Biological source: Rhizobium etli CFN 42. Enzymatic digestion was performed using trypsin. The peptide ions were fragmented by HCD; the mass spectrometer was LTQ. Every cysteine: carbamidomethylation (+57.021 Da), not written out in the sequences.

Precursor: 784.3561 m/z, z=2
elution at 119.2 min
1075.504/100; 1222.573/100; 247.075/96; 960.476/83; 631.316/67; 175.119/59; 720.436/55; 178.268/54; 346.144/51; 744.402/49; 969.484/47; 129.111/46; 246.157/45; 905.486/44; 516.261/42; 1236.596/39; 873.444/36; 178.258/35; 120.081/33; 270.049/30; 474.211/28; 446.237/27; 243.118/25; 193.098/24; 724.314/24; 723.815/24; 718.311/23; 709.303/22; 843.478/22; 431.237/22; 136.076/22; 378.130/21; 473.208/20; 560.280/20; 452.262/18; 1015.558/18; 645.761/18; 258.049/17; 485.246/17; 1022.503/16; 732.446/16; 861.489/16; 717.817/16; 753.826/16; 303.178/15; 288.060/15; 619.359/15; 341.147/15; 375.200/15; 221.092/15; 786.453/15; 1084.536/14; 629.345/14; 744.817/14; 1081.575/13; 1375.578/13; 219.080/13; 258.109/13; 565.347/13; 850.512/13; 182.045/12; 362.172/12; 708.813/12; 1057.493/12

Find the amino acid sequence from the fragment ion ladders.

In neutral form, the 2+ precursor at m/z 784.3561 has a mass of 1566.698 Da.

y series, read from the C-terminus, starting from water plus a proton (19.018):
y1 175.119: +156.101 = R
y2 246.157: +71.038 = A
y3 303.178: +57.021 = G
y4 431.237: +128.059 = Q
y5 560.280: +129.043 = E
y6 631.316: +71.036 = A
y7 744.402: +113.086 = L/I
y8 873.444: +129.042 = E
y9 960.476: +87.032 = S
y10 1075.504: +115.028 = D
y11 1222.573: +147.069 = F
Beyond the last y ion, up to the whole peptide (MH+): 345.13 = an unread stretch

Reading the b ions from the N-terminus, with a proton (1.007) as the start:
b2 247.075: +246.068 = a gap consistent with D + M
b3 346.144: +99.069 = V

That gives <gap 246.068>VFDSELAEQGAR; these steps do not settle the rest. L is written for L/I.

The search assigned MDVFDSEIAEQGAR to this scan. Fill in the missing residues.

246.068 = MD (calculated 246.067)
Its calculated mass is 1566.698 Da, and the precursor gives 1566.698.

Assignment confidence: confident
Peak assignments: 175.119 y1 | 246.157 y2 | 303.178 y3 | 431.237 y4 | 560.280 y5 | 631.316 y6 | 744.402 y7 | 873.444 y8 | 960.476 y9 | 1075.504 y10 | 1222.573 y11 | 247.075 b2 | 346.144 b3 | 1057.493 y10-18 | 1375.578 b13-18 | 219.080 a2 | 258.109 internal EQ | 362.172 internal DVF | 120.081 immonium F